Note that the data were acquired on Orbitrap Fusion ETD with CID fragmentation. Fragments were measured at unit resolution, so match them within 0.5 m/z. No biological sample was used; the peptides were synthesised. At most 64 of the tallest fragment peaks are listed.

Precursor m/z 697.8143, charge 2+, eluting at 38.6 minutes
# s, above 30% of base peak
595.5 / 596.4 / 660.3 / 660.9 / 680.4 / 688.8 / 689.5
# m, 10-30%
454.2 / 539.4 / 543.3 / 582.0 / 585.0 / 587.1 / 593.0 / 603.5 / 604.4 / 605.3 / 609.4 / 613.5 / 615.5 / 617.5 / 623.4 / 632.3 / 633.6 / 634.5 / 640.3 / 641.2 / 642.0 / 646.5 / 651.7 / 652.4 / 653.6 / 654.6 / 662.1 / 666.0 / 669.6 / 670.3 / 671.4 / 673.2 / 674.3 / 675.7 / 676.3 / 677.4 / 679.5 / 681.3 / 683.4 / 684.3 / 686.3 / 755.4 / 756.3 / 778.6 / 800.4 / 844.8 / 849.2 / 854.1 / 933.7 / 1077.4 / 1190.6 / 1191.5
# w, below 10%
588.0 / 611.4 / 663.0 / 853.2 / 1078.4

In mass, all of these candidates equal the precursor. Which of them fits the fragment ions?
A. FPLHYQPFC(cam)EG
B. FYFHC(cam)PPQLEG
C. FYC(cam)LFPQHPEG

Candidate B, FYFHC(cam)PPQLEG. Tally of matched b and y ions: 4 for A, 9 for B and 3 for C.

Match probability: 99%
Fragment assignments:
660.3: b10²⁺
688.8: p-H2O²⁺
595.5: b4
640.3: y6
1190.6: b9
1077.4: b8
755.4: b5
543.3: y5
1191.5: b9 isotope
800.4: y7
1078.4: b8 isotope